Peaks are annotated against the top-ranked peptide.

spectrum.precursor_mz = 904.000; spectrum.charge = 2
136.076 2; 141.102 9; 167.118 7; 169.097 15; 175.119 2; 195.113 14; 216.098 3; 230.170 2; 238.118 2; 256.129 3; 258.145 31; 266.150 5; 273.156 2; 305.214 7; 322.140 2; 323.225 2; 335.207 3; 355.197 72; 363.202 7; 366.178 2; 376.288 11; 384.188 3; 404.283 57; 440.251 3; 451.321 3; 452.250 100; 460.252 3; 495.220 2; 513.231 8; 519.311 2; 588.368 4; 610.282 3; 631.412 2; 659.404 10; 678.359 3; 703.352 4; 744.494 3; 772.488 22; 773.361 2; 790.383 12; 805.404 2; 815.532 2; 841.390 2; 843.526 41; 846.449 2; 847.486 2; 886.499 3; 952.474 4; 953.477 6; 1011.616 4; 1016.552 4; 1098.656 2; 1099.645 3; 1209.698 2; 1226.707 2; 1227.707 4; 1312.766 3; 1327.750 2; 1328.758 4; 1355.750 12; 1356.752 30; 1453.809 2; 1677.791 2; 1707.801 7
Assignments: 141.102 int. AP-CO, 167.118 int. PP-CO, 169.097 int. AP, 195.113 int. PP, 216.098 int. SQ, 238.118 int. PSA-H2O, 256.129 int. PSA, 258.145 y3, 266.150 int. PPA, 305.214 intact tag, 355.197 y4, 363.202 int. PPPA, 376.288 a1, 384.188 int. PASQ, 404.283 b1, 440.251 int. PSALA, 452.250 y5, 513.231 int. PASQE, 588.368 b3, 610.282 int. PASQEP, 631.412 a4, 659.404 b4, 744.494 a5, 772.488 b5, 815.532 a6, 843.526 b6, 1011.616 b8, 1098.656 b9, 1226.707 b10, 1327.750 a11, 1355.750 b11
Peptide: [TMTpro]-VPSALAPASQEPPPAA
Estimated probability: 0.99
Calculated monoisotopic mass: 1805.9848 Da
Matched intensity: 78%
Cleavages seen: 11 of 15
Precursor neutral mass: 1805.985 Da
Termini: one end was not made by the enzyme

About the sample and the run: Organism(s): Mus musculus. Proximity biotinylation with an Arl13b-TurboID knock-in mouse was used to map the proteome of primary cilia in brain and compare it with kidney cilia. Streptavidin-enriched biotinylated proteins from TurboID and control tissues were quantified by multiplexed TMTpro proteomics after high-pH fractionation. Experimental condition: extract: streptavidin-enriched biotinylated proteins; fraction: fraction 4. Proteolysis: trypsin. MS/MS fragmentation: HCD.